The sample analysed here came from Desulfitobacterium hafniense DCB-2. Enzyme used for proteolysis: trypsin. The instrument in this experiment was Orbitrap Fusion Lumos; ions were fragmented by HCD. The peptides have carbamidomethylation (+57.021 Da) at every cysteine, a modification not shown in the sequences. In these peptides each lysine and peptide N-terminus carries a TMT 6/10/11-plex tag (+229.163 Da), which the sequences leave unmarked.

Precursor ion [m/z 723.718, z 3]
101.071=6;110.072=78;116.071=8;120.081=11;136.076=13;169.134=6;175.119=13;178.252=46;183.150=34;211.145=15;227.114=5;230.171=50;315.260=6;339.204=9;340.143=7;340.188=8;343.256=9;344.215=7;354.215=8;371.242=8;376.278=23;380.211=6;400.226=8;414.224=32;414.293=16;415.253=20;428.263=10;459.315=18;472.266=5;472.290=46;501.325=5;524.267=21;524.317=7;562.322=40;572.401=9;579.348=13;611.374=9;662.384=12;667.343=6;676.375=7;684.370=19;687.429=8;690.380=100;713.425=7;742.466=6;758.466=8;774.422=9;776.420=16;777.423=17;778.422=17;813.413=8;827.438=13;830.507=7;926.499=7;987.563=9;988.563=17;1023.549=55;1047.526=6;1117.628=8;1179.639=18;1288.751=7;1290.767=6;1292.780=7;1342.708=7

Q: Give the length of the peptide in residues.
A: 17 residues long.

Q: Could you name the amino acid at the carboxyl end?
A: Arginine, symbol R.

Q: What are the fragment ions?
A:
101.071	immonium Q
110.072	immonium H
120.081	immonium F
136.076	immonium Y
175.119	y(1)
183.150	internal PI-28
211.145	internal PI
230.171	cleaved tag
340.188	internal PIE
344.215	b(1)
354.215	y(3)-17
371.242	y(3)
414.224	b(5)^2
415.253	b(2)
472.290	y(4)
524.267	b(7)^2
562.322	b(3)
662.384	a(4)
667.343	y(6)-17
684.370	y(6)
690.380	b(4)
813.413	y(7)
827.438	b(5)
926.499	y(8)
1023.549	y(9)
1047.526	b(7)
1179.639	y(11)
1342.708	y(12)

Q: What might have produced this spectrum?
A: NAFQHYGVPIEPDTPVR
ID confidence: 0.99

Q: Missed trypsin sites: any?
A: Zero.

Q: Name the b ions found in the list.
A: b1, b2, b3, b4, b5 and b7.